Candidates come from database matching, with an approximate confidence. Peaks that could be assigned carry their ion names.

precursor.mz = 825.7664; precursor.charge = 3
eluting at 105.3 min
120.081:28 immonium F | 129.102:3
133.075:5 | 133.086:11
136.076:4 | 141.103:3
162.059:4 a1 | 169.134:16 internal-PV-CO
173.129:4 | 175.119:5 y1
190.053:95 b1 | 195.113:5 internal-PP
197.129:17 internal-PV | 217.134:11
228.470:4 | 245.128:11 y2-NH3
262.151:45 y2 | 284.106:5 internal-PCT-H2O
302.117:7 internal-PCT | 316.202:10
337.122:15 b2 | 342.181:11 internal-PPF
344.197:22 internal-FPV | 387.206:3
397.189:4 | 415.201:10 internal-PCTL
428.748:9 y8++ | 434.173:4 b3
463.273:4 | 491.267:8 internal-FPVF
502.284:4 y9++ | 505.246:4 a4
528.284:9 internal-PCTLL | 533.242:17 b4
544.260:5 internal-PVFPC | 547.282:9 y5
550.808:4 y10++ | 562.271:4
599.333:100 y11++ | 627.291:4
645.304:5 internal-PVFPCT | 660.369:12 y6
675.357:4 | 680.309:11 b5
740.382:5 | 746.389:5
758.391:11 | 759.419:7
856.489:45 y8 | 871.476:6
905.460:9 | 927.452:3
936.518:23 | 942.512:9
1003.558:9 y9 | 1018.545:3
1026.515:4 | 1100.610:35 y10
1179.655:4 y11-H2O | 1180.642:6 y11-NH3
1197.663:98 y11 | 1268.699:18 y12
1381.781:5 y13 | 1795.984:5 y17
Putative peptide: [+42.0106]-M[+15.9949]FPVFPCTLLAPPFPVLGLDSR - very high, 99%
PTMs: acetylation on the N-terminus and oxidation on M1; Molecular formula: C118H179N25O29S2; Monoisotopic mass: 2474.2742 Da; Error: +1.3 ppm; Explained intensity: 81%; Cleavages seen: 15 of 21; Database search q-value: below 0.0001; From protein: Myc-associated zinc finger protein (MAZ, P56270); Position in protein: 1-22; Neutral mass: 2474.277 Da; Residues the ladder does not order: P6-L9, P15-V16, G18-D20

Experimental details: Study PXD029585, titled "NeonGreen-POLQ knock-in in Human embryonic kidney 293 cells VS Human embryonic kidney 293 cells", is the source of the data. Sample source (organism): Homo sapiens. Conditions of this sample: strain: HEK-293T; material: nuclear extract; extract: mNeonGreen-Trap immunoprecipitation. enzyme=trypsin. Fragmentation was carried out by HCD, with Orbitrap Exploris 480 as the instrument.